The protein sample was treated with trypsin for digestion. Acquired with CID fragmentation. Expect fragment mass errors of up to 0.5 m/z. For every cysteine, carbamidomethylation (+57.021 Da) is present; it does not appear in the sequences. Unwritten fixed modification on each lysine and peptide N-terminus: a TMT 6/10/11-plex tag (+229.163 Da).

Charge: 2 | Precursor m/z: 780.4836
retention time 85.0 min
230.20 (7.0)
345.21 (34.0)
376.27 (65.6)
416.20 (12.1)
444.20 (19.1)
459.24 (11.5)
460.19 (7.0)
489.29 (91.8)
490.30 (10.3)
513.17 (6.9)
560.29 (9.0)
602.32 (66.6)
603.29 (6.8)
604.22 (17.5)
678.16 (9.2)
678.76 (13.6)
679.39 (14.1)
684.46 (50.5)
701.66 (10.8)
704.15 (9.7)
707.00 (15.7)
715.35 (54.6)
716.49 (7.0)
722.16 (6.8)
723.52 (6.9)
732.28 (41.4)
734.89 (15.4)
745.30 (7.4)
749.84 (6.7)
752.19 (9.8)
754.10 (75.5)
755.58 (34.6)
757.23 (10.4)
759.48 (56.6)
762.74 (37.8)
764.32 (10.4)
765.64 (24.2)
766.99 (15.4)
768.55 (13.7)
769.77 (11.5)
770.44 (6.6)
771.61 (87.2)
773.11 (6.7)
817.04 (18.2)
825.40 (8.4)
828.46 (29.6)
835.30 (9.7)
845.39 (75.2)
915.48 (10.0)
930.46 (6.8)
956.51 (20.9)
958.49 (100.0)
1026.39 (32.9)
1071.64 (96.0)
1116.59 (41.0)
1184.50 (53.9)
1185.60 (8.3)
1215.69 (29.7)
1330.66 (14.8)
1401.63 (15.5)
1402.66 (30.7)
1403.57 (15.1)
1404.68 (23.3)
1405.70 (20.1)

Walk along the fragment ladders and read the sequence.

The precursor, m/z 780.4836 with charge state 2+, has neutral mass 1558.953 Da.

Stepping through the y ions from the C-terminus, beginning from water plus a proton (19.018):
y1 376.27: +357.25 = K(+229.16)
y2 489.29: +113.02 = L/I
y3 602.32: +113.03 = L/I
y4 715.35: +113.03 = L/I
y5 828.46: +113.11 = L/I
y6 956.51: +128.05 = Q
y7 1116.59: +160.08 = C(+57.02)
y8 1215.69: +99.10 = V
What is left from the last y ion to MH+: 344.27 = D with the terminal +229.16

b ladder (N-terminus first), start = proton (1.007):
b1 345.21: +344.20 = D with the terminal +229.16
b2 444.20: +98.99 = V
b3 604.22: +160.02 = C(+57.02)
b4 732.28: +128.06 = Q
b5 845.39: +113.11 = L/I
b6 958.49: +113.10 = L/I
b7 1071.64: +113.15 = L/I
b8 1184.50: +112.86 = L/I
Last b ion to MH+ minus water: 357.45 = K(+229.16)

DVCQLLILK matches; calculated mass 1558.952 Da. The mass differences alone cannot distinguish L from I.

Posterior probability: 0.99
Assigned peaks: 958.49 (b6+); 1071.64 (b7+); 489.29 (y2+); 771.61 (p-H2O++); 845.39 (b5+); 602.32 (y3+); 376.27 (y1+); 715.35 (y4+); 1184.50 (b8+); 732.28 (b4+); 1116.59 (y7+); 345.21 (b1+); 1215.69 (y8+); 828.46 (y5+); 956.51 (y6+); 444.20 (b2+); 604.22 (b3+); 416.20 (a2+); 490.30 (y2+ M+1); 1185.60 (b8+ M+1); 716.49 (y4+ M+1); 603.29 (y3+ M+1); 930.46 (a6+)